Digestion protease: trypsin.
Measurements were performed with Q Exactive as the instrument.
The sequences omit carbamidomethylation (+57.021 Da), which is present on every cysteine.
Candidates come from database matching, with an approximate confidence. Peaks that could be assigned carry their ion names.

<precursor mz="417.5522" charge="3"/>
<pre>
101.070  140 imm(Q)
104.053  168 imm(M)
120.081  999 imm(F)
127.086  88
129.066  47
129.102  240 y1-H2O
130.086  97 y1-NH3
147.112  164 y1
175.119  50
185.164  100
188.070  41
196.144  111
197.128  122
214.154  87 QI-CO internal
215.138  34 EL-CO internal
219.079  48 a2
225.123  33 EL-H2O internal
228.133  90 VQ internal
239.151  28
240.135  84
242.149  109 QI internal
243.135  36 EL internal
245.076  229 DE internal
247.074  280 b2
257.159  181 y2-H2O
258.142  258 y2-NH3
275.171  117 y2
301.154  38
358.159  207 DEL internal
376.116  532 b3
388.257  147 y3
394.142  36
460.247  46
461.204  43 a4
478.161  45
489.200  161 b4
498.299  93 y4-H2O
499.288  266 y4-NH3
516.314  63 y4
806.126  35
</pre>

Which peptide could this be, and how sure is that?
MDELFVQIQK
Confidence: 0.99

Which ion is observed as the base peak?
You are looking at imm(F) at m/z 120.081, which corresponds to the immonium ion of phenylalanine.